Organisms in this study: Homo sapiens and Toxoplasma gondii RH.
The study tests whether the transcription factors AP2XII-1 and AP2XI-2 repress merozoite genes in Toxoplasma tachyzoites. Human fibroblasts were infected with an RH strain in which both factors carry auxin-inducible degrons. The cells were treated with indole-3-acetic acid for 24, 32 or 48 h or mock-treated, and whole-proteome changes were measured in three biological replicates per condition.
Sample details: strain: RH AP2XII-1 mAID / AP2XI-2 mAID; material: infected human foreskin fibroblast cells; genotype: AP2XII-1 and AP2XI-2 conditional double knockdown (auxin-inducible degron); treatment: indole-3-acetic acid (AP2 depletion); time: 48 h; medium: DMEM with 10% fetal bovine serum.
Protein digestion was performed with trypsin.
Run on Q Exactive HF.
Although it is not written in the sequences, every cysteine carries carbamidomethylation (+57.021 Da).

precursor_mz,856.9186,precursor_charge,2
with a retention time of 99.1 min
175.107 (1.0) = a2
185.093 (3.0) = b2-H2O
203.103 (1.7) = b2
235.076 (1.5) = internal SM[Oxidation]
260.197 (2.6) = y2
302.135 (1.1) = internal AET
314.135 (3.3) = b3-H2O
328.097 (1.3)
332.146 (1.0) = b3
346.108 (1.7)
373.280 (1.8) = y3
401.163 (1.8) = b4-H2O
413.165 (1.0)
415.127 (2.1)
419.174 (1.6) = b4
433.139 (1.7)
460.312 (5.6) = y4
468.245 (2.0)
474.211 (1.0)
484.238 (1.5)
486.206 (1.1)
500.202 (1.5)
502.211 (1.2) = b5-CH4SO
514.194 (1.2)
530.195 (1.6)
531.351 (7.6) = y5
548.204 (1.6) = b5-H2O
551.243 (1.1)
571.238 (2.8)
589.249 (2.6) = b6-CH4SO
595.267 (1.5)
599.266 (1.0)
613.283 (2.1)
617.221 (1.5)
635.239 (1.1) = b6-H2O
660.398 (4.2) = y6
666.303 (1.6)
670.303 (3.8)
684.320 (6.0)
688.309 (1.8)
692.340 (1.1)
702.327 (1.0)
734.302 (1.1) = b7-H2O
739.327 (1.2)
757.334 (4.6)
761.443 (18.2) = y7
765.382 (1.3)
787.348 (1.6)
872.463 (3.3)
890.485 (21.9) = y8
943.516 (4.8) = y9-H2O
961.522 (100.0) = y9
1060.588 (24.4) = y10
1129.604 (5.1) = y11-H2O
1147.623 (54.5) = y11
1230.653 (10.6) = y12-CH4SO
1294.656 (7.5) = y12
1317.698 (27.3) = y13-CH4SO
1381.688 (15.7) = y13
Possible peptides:
  TTESM[Oxidation]SVAETEASILK, probability 0.99
Modified residues: oxidation on M5; Formula: C70H121N17O30S; Calculated monoisotopic mass: 1711.8186 Da; Mass error: +2.4 ppm; Bonds covered: 13 of 15; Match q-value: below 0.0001